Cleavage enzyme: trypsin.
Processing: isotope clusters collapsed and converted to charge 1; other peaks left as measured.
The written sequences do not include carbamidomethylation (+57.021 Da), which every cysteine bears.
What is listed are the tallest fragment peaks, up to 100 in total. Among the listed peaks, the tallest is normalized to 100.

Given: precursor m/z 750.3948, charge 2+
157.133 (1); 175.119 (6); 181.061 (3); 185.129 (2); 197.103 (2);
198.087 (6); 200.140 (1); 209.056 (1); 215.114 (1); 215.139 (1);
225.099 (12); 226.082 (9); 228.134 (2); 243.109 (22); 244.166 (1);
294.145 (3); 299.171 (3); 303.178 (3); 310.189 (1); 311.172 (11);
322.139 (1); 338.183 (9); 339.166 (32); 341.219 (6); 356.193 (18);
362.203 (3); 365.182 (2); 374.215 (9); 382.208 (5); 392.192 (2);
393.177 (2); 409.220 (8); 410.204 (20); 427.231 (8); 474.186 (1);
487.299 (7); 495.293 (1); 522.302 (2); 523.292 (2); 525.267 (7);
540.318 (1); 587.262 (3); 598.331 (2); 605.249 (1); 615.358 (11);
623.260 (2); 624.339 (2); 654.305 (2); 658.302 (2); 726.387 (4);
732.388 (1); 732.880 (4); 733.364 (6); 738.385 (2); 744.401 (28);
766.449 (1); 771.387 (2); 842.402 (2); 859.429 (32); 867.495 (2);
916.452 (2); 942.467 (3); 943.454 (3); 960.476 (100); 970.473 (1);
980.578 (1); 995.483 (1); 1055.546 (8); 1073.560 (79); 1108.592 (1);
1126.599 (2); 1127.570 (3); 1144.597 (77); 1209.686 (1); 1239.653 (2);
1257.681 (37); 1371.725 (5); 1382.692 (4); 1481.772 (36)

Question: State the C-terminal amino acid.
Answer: Arginine, i.e. R.

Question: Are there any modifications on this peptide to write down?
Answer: Nope.

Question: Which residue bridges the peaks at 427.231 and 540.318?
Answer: gap=113.087; residue=leucine or isoleucine (L/I); residue mass=113.084

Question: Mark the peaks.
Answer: {"175.119": "y(1) +R", "303.178": "y(2) +Q", "374.215": "y(3) +A", "487.299": "y(4) +L", "615.358": "y(5) +Q", "744.401": "y(6) +E", "859.429": "y(7) +D", "960.476": "y(8) +T", "1073.560": "y(9) +L", "1144.597": "y(10) +A", "1257.681": "y(11) +L", "1371.725": "y(12) +N", "243.109": "b(2) +QN", "356.193": "b(3) +L", "427.231": "b(4) +A", "540.318": "b(5) +L", "598.331": "y(5)-NH3", "726.387": "y(6)-H2O", "842.402": "y(7)-NH3", "942.467": "y(8)-H2O", "943.454": "y(8)-NH3", "1055.546": "y(9)-H2O", "1127.570": "y(10)-NH3", "225.099": "b(2)-H2O", "226.082": "b(2)-NH3", "338.183": "b(3)-H2O", "339.166": "b(3)-NH3", "409.220": "b(4)-H2O", "410.204": "b(4)-NH3", "522.302": "b(5)-H2O", "523.292": "b(5)-NH3", "624.339": "b(6)-NH3", "738.385": "b(7)-H2O", "995.483": "b(9)-H2O", "215.114": "a(2)", "157.133": "int(LA-CO)", "185.129": "int(LA)", "200.140": "int(NL-CO)", "215.139": "int(LT)", "228.134": "int(NL)", "299.171": "int(NLA)", "474.186": "int(TDEQ)"}

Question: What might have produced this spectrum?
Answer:
  QNLALTDEQLAQR [99%]

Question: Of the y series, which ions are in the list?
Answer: y1, y2, y3, y4, y5, y6, y7, y8, y9, y10, y11 and y12.

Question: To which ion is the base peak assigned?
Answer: The peak at m/z 960.476 is y(8): the last 8 residues (TDEQLAQR), charge 1+.